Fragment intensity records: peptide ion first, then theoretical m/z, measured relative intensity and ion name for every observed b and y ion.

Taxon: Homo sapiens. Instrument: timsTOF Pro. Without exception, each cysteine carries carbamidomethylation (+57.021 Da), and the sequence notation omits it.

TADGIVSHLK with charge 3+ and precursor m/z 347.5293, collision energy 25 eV
260.197=55 <y2>
288.119=50 <b3>
345.140=38 <b4>
397.256=29 <y3>
458.225=40 <b5>
484.288=100 <y4>
583.356=52 <y5>
696.440=35 <y6>
753.462=19 <y7>
868.489=31 <y8>

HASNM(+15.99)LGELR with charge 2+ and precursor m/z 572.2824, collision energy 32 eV
209.103=91 <b2>
288.203=62 <y2>
296.135=20 <b3>
410.178=22 <b4>
417.246=10 <y3>
474.267=100 <y4>
557.214=11 <b5>
587.351=50 <y5>
670.298=25 <b6>
727.319=18 <b7>
734.387=51 <y6>
848.429=34 <y7>
856.362=37 <b8>
935.461=98 <y8>
969.446=23 <b9>
1006.499=57 <y9>

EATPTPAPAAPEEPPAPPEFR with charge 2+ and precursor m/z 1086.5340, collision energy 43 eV
500.235=100 <b5>
548.283=38 <y4>
597.288=61 <b6>
645.336=75 <y5>
668.325=74 <b7>
813.425=85 <y7>
836.415=36 <b9>
907.452=14 <b10>
910.478=39 <y8>
1039.521=14 <y9>
1407.690=97 <y13>
1504.743=58 <y14>

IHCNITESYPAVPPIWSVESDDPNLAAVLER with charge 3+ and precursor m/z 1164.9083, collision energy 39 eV
126.079=5 <b2^2>
417.246=45 <y3>
491.788=45 <y9^2>
516.314=23 <y4>
549.301=33 <y10^2>
587.351=37 <y5>
608.277=21 <b10^2>
638.308=43 <b5>
643.795=29 <b11^2>
650.331=23 <y12^2>
658.388=59 <y6>
693.330=33 <b12^2>
739.356=15 <b6>
741.856=19 <b13^2>
764.386=38 <y14^2>
771.472=26 <y7>
807.902=26 <y15^2>
846.924=65 <b15^2>
868.398=25 <b7>
885.515=19 <y8>
900.942=15 <y16^2>
939.964=29 <b16^2>
955.430=21 <b8>
982.568=38 <y9>
983.480=40 <b17^2>
1033.014=28 <b18^2>
1054.537=100 <y19^2>
1097.536=33 <b19^2>
1097.595=13 <y10>
1118.494=26 <b9>
1139.589=32 <y21^2>
1141.052=29 <b20^2>
1188.116=30 <y22^2>
1198.565=39 <b21^2>
1212.622=24 <y11>
1256.078=31 <b22^2>
1269.647=29 <y23^2>
1286.583=18 <b11>
1299.654=16 <y12>
1313.163=46 <y24^2>
1385.652=46 <b12>
1418.168=23 <b25^2>
1428.697=6 <y13>
1453.687=25 <b26^2>
1489.205=39 <b27^2>
1538.740=29 <b28^2>
1595.282=34 <b29^2>
1692.841=23 <b15>

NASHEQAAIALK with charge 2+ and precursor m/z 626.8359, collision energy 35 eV
260.197=39 <y2>
273.119=76 <b3>
331.234=24 <y3>
410.178=83 <b4>
444.318=63 <y4>
515.355=43 <y5>
539.221=34 <b5>
586.392=25 <y6>
667.279=37 <b6>
714.451=18 <y7>
738.317=100 <b7>
809.354=39 <b8>
843.493=66 <y8>
922.438=42 <b9>
980.552=48 <y9>
993.475=38 <b10>
1067.584=41 <y10>
1106.559=30 <b11>
1138.621=22 <y11>

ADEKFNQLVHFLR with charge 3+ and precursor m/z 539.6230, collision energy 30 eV
286.669=100 <y4^2>
288.203=50 <y2>
417.193=51 <b7^2>
435.271=41 <y3>
444.209=34 <b4>
513.796=28 <y8^2>
523.269=14 <b9^2>
572.330=91 <y4>
587.330=35 <y9^2>
591.277=58 <b5>
651.378=42 <y10^2>
671.399=67 <y5>
705.320=43 <b6>
715.899=27 <y11^2>
784.483=32 <y6>
833.379=24 <b7>
912.541=32 <y7>
946.463=18 <b8>
1026.584=20 <y8>
1045.531=7 <b9>
1173.653=24 <y9>

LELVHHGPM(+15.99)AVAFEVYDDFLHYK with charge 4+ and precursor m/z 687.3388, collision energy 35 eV
243.134=9 <b2>
310.176=20 <y2>
354.197=20 <y5^2>
356.218=20 <b3>
411.711=26 <y6^2>
442.243=20 <b8^2>
447.235=51 <y3>
455.286=15 <b4>
515.761=24 <b9^2>
551.279=100 <b10^2>
560.319=12 <y4>
592.345=12 <b5>
600.813=24 <b11^2>
636.332=48 <b12^2>
707.388=15 <y5>
709.866=19 <b13^2>
729.404=4 <b6>
738.346=18 <y11^2>
774.387=28 <b14^2>
786.426=28 <b7>
822.414=23 <y6>
823.398=13 <y13^2>
883.478=9 <b8>
937.441=17 <y7>
1020.480=25 <b18^2>
1100.505=9 <y8>
1101.551=3 <b10>
1199.573=17 <y9>
1200.619=9 <b11>
1271.656=7 <b12>
1328.616=18 <y10>

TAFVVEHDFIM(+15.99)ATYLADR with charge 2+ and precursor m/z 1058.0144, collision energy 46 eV
320.160=22 <b3>
361.183=32 <y3>
419.229=61 <b4>
474.267=35 <y4>
518.297=100 <b5>
647.340=63 <b6>
738.378=26 <y6>
784.399=49 <b7>
809.415=57 <y7>
899.426=48 <b8>
956.451=38 <y8>
1046.494=22 <b9>
1069.535=24 <y9>
1159.578=28 <b10>
1216.603=32 <y10>
1331.630=28 <y11>
1377.651=34 <b12>
1468.689=8 <y12>
1696.800=8 <y14>

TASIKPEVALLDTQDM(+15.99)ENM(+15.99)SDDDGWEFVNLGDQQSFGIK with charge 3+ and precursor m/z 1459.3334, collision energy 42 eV
464.287=100 <y4>
551.319=61 <y5>
679.377=73 <y6>
979.484=16 <y9>
1104.014=36 <b20^2>
1206.611=41 <y11>
1238.699=45 <b12>
1276.554=91 <b23^2>
1462.626=86 <b26^2>
1627.164=47 <y28^2>

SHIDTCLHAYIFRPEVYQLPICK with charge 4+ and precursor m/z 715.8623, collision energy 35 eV
225.098=19 <b2>
307.143=62 <y2>
338.182=49 <b3>
420.228=36 <y3>
482.719=38 <b8^2>
517.280=65 <y4>
518.237=100 <b9^2>
554.257=29 <b5>
599.769=44 <b10^2>
630.364=41 <y5>
656.311=69 <b11^2>
701.879=39 <y11^2>
714.288=26 <b6>
729.845=30 <b12^2>
827.372=25 <b7>
831.955=19 <y13^2>
856.422=57 <b14^2>
913.487=46 <y14^2>
921.486=43 <y7>
949.006=27 <y15^2>
964.431=9 <b8>
1017.535=78 <y16^2>
1052.010=31 <b17^2>
1074.077=60 <y17^2>
1172.581=56 <b19^2>
1277.649=22 <b21^2>

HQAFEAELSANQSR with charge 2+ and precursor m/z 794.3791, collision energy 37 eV
262.151=18 <y2>
266.125=100 <b2>
337.162=35 <b3>
390.210=14 <y3>
484.230=18 <b4>
504.252=19 <y4>
575.290=20 <y5>
613.273=49 <b5>
662.322=59 <y6>
684.310=23 <b6>
775.406=21 <y7>
813.353=18 <b7>
904.448=33 <y8>
926.437=20 <b8>
975.485=28 <y9>
1013.469=16 <b9>
1104.528=14 <y10>
1198.549=16 <b11>
1251.596=13 <y11>
1322.634=32 <y12>
1326.607=3 <b12>
1413.639=9 <b13>
1450.692=3 <y13>

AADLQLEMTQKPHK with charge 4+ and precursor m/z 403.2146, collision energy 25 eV
258.108=84 <b3>
284.172=53 <y2>
369.716=100 <y6^2>
371.193=55 <b4>
381.224=78 <y3>
499.251=35 <b5>
509.319=41 <y4>
612.335=35 <b6>
620.329=31 <y10^2>
637.378=35 <y5>
738.426=21 <y6>
741.378=21 <b7>
869.466=45 <y7>

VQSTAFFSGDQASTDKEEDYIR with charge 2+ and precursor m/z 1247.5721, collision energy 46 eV
416.214=46 <b4>
451.266=100 <y3>
487.251=15 <b5>
566.293=20 <y4>
634.320=59 <b6>
695.336=51 <y5>
781.388=36 <b7>
952.473=30 <y7>
1040.468=40 <b10>
1168.527=17 <b11>
1239.564=31 <b12>
1326.596=7 <b13>
1326.617=9 <y11>
1569.703=7 <y13>